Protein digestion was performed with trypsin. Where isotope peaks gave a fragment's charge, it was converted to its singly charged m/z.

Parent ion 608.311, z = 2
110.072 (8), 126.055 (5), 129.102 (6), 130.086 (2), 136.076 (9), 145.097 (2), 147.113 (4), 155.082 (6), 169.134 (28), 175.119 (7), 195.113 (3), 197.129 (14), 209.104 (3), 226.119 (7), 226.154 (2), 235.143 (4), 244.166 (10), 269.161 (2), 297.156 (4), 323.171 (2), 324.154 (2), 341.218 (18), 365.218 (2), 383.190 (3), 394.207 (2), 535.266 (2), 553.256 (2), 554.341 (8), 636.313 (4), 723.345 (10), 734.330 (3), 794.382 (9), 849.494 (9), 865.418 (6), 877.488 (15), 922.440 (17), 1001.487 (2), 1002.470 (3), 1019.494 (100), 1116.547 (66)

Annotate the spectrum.
155.08,PG internal
169.13,a2
175.12,y1
195.11,PP internal
197.13,b2
226.12,PGA internal
297.16,PGAA internal
323.17,PPGA internal
394.21,PPGAA internal
535.27,y5
636.31,y6
723.35,y7
794.38,y8
865.42,y9
922.44,y10
1001.49,y11-H2O
1002.47,y11-NH3
1019.49,y11
1116.55,y12

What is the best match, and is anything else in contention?
VPPGAASTSMAAR - 0.99

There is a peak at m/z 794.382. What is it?
m/z 794.382 is due to y8, that is, the last 8 residues (ASTSMAAR), charge 1+.

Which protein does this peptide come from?
Protein DDI1 homolog 2 isoform X1 (LOC118268186, A0A9R0D358, Spodoptera frugiperda), residues 103 to 115; number of other genes with the same peptide: 1.

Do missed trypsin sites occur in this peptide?
None.